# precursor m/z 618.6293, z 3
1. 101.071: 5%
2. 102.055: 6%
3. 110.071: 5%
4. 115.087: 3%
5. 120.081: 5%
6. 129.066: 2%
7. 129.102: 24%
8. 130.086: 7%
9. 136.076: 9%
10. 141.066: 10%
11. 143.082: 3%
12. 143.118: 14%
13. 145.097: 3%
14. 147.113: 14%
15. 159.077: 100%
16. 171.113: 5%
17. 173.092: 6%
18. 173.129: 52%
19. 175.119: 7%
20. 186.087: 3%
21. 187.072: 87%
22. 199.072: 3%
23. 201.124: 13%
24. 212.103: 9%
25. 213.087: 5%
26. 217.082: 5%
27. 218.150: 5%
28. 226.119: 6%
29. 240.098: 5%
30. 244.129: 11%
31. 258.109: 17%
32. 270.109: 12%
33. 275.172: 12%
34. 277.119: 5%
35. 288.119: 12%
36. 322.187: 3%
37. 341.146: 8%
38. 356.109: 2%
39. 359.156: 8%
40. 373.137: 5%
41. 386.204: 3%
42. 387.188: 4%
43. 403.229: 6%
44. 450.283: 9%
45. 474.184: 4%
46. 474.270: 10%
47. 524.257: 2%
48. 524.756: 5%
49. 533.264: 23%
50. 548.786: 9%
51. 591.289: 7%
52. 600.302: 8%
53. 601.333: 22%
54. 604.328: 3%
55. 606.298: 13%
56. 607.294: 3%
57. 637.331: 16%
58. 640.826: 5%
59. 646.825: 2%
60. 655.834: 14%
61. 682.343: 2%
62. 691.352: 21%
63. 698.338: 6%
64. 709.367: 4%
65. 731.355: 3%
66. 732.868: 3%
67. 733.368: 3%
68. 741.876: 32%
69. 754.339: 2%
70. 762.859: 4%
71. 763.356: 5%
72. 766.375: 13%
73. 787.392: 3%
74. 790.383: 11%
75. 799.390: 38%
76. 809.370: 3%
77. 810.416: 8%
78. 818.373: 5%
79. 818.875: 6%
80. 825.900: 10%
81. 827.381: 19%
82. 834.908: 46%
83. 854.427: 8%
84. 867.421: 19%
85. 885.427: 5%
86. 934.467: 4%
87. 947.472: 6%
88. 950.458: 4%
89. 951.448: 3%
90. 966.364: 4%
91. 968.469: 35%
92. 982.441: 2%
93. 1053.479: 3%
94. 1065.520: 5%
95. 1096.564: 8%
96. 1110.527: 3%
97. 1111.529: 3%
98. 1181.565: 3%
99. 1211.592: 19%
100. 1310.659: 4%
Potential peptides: {"SLEEDVAYHTSGDFRK": "very high, 99%"}
Mods: none
Elemental formula: C80H120N22O29
Monoisotopic mass: 1852.8592 Da
Intensity explained: 23%
Cleavages seen: 11 of 15
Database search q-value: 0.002
Measured neutral mass: 1852.866 Da
Fragment matches:
147.113  y1
450.283  y3
709.367  y6
810.416  y7
947.472  y8
1110.527  y9
1181.565  y10
591.289  y10++
640.826  y11++
698.338  y12++
762.859  y13++
827.381  y14++
201.124  b2
129.102  y1-H2O
130.086  y1-NH3
691.352  y6-H2O
754.339  y13-NH3++
818.373  y14-H2O++
173.129  a2
102.055  immonium E
110.071  immonium H
120.081  immonium F
136.076  immonium Y
763.356  y13++ M+1
818.875  y14-H2O++ M+1
1111.529  y9 M+1

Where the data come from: Conditions of this sample: organism: Phelipanche ramosa; material: seeds. The peptides come from proteins digested with trypsin. MS2 spectra: HCD, acquired on Orbitrap Exploris 240.